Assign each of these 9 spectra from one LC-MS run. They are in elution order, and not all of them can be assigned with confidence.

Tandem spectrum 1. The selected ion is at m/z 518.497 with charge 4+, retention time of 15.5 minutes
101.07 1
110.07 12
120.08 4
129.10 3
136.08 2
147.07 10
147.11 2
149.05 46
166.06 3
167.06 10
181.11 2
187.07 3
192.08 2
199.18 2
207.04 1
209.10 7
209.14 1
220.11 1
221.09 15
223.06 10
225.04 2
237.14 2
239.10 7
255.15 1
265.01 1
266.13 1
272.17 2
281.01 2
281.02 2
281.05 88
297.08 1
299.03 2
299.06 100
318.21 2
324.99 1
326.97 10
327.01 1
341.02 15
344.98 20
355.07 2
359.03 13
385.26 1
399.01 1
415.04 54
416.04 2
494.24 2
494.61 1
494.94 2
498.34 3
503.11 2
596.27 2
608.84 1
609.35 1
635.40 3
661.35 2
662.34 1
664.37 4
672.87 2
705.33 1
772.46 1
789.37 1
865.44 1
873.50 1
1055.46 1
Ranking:
1) VHGEAPAFAHGYQYHN[Deamidated]GSK [less likely, 25%]
2) VHGEAPAFAHGYQYHNGSK with an M+1 precursor [less likely, 15%]
3) VHGEAPAFAHGYQ[Deamidated]YHNGSK [less likely, 5%]
The extra dalton could be deamidation or an isotope peak.
Matched peaks under the best match: 101.07 [immonium Q], 110.07 [immonium H], 120.08 [immonium F], 129.10 [y1-H2O+], 136.08 [immonium Y], 147.11 [y1+], 209.14 [a2+], 237.14 [b2+], 494.24 [b5+], 596.27 [y10++], 662.34 [b7+], 705.33 [y12++], 789.37 [y14++]

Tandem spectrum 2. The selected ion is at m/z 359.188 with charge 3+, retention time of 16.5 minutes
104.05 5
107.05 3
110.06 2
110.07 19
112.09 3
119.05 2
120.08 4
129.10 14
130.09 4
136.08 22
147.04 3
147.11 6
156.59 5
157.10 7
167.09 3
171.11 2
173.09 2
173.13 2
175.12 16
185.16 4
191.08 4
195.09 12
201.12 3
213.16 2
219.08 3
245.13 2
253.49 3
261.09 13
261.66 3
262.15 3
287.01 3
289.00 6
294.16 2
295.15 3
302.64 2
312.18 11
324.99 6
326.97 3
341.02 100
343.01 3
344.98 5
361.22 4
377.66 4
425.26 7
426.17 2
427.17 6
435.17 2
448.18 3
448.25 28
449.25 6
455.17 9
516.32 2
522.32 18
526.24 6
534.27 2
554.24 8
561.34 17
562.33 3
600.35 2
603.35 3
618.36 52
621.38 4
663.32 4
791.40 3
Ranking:
1) YN[Ammonia-loss]GHVPLHR [more likely than not, 70%]
Matched peaks: 110.07 [immonium H], 112.09 [immonium R-NH3], 136.08 [immonium Y], 156.59 [y2++], 175.12 [y1+], 253.49 [y6+++], 261.09 [b2+], 261.66 [y4++], 295.15 [y2-NH3+], 312.18 [y2+], 425.26 [y3+], 427.17 [a4+], 455.17 [b4+], 522.32 [y4+], 554.24 [b5+], 621.38 [y5+]

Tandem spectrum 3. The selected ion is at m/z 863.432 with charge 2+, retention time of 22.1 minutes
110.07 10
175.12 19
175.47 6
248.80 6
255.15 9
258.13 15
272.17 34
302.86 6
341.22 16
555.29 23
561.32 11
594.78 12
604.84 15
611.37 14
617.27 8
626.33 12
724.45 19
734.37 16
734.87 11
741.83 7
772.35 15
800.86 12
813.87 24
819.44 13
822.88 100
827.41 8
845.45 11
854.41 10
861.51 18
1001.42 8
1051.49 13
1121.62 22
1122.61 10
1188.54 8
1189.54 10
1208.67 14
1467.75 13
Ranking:
1) AWSGDSPYHLNRPPK with an M+1 precursor [almost certain, 99%]
Source protein: Large ribosomal subunit protein uL5m (MRPL7, P36519)
Matched peaks: 110.07 [immonium H], 258.13 [b2+], 341.22 [y3+], 561.32 [y9++], 604.84 [y10++], 611.37 [y5+], 724.45 [y6+], 734.37 [y13++], 827.41 [y14++], 854.41 [p-NH3++], 861.51 [y7+], 1001.42 [b9+], 1121.62 [y9+], 1208.67 [y10+], 1467.75 [y13+]

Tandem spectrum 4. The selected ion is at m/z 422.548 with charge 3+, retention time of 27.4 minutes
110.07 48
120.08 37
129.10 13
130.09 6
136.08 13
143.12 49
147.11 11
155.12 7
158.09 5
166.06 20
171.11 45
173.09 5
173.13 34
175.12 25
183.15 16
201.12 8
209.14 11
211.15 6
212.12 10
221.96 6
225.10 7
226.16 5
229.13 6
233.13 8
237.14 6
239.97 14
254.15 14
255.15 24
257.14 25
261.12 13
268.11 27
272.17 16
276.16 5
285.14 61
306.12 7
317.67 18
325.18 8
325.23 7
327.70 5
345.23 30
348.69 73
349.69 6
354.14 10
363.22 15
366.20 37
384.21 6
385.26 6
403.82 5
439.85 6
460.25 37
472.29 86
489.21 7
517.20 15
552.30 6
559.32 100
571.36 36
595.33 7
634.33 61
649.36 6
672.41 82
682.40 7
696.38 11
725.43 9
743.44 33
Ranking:
1) HSEYVPYIEK with an M+1 precursor [more likely than not, 80%]
Matched peaks: 110.07 [immonium H], 129.10 [y1-H2O+], 130.09 [y1-NH3+], 136.08 [immonium Y], 147.11 [y1+], 225.10 [b2+], 276.16 [y2+], 325.18 [y5++], 354.14 [b3+], 489.21 [a4+], 517.20 [b4+], 552.30 [y4+], 649.36 [y5+]

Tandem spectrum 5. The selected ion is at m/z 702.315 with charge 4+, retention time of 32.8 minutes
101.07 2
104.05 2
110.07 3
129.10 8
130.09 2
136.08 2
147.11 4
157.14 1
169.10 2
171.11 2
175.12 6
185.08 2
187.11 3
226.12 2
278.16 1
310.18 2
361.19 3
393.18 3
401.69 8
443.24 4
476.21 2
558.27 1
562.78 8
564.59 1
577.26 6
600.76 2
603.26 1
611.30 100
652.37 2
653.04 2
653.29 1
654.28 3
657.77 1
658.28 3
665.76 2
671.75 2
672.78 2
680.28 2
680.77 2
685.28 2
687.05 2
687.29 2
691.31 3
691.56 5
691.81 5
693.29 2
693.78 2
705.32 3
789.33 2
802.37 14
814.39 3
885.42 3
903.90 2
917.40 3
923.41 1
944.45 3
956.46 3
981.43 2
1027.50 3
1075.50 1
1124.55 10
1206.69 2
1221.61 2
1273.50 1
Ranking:
1) TPHEIQEANSVDMSALKDPQTDADR with a potassium ion in place of a proton (+37.956 Da) (unlocalised) [about even, 40%]
Matched peaks: 101.07 [immonium Q], 104.05 [immonium M], 110.07 [immonium H], 171.11 [a2+], 175.12 [y1+], 361.19 [y3+], 393.18 [y7-NH3++], 401.69 [y7++], 476.21 [y4+], 577.26 [y5+], 680.28 [b12++], 705.32 [y6+], 789.33 [b14++], 802.37 [y7+], 917.40 [y8+], 923.41 [y17-NH3++], 1027.50 [y9-H2O+]

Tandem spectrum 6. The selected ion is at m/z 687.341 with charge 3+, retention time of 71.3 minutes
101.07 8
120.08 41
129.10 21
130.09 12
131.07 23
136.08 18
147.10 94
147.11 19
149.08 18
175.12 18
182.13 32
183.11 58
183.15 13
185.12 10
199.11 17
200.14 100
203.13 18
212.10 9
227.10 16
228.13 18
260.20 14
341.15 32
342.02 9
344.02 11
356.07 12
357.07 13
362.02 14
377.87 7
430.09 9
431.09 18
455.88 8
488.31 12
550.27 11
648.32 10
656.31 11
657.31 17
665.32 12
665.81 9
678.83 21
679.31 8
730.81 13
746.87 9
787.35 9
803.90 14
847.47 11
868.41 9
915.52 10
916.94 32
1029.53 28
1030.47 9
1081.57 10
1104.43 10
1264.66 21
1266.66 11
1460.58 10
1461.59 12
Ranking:
1) QVPENPMPTEADIQDILK plus a sodium ion in place of a proton (+21.982 Da), site not determined [highly likely, 90%]
Source protein: Glycerol-3-phosphate dehydrogenase, mitochondrial (GUT2, P32191)
Matched peaks: 101.07 [a1+], 129.10 [y1-H2O+], 130.09 [y1-NH3+], 147.11 [y1+], 200.14 [a2+], 228.13 [b2+], 260.20 [y2+], 341.15 [int(PEN)], 488.31 [y4+], 550.27 [b5-H2O+], 665.32 [b6+], 746.87 [y13++], 803.90 [y14++], 868.41 [y15++], 915.52 [y8+], 916.94 [y16++], 1264.66 [y11+]

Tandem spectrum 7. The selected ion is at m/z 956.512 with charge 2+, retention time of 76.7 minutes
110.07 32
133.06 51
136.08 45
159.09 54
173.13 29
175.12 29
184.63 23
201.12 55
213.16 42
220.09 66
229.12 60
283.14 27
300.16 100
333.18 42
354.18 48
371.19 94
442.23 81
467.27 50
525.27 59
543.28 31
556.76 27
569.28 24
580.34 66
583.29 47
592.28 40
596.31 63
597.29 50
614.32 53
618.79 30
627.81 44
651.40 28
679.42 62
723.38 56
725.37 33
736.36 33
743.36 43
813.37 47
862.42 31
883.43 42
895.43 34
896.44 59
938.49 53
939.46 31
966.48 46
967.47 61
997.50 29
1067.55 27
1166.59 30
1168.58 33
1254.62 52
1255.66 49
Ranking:
1) DLAAATAESAPNAAILVISN [almost certain, 99%]
Source protein: Malate dehydrogenase, mitochondrial (MDH1, P17505); Termini: one end was not made by the enzyme
Matched peaks: 133.06 [y1+], 201.12 [a2+], 220.09 [y2+], 229.12 [b2+], 300.16 [b3+], 333.18 [y3+], 354.18 [int(APNA)], 371.19 [b4+], 442.23 [b5+], 467.27 [int(PNAAI)], 525.27 [b6-H2O+], 543.28 [b6+], 580.34 [int(PNAAIL)], 596.31 [b7-H2O+], 614.32 [b7+], 743.36 [b8+], 883.43 [b10-H2O+], 1254.62 [b14+]

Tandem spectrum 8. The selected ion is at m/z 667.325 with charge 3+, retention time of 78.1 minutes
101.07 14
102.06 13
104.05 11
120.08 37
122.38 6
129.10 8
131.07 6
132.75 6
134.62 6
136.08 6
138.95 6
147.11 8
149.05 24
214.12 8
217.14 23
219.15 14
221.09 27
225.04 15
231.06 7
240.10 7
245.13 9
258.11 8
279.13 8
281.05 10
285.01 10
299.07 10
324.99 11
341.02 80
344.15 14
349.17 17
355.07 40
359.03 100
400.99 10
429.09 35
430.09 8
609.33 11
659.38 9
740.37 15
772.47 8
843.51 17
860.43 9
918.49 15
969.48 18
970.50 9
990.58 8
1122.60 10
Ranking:
1) MIEQASEQITQMFLSDK with an M+1 precursor [highly likely, 90%]
Source protein: Mitochondrial escape protein 2 (YME2, P32843)
Matched peaks: 101.07 [immonium Q], 102.06 [immonium E], 104.05 [immonium M], 120.08 [immonium F], 129.10 [y1-H2O+], 147.11 [y1+], 217.14 [a2+], 245.13 [b2+], 349.17 [y3+], 609.33 [y5+], 740.37 [y6+], 969.48 [y8+]

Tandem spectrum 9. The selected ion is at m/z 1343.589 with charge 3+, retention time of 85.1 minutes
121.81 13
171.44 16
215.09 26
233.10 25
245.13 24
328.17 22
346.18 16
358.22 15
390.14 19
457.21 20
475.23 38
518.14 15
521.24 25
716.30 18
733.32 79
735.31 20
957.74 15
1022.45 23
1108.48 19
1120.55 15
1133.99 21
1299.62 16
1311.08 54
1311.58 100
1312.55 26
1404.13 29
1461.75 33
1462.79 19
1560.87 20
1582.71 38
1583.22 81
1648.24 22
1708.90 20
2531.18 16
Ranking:
1) MTIEMEEPFIWPEEPRPDENSFWDSTTPDNMEK with an M+1 precursor [more likely than not, 80%]
2) MTIEMEEPFIWPEEPRPDEN[Deamidated]SFWDSTTPDNMEK [less likely, 5%]
The extra dalton could be deamidation or an isotope peak.
Source protein: Large ribosomal subunit protein uL23m (MRP20, P32387)
Matched peaks under the best match: 215.09 [b2-H2O+], 233.10 [b2+], 245.13 [int(PF)], 328.17 [b3-H2O+], 346.18 [b3+], 358.22 [int(PFI)], 390.14 [int(EME)], 457.21 [b4-H2O+], 475.23 [b4+], 521.24 [y4+], 716.30 [y6-NH3+], 733.32 [y6+], 735.31 [b6+], 1022.45 [y9+], 1108.48 [b9+], 1311.08 [y22++], 1311.58 [y22++ 13C], 1404.13 [y23++], 1582.71 [y26++], 1583.22 [y26++ 13C], 1648.24 [b27++]

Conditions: The material is from Saccharomyces cerevisiae. Sample conditions: material: mitochondria; genotype: wild type; method: Orbitrap Exploris 480, DDA positive mode. Proteolysis was carried out with trypsin. The experiment used HCD for fragmentation.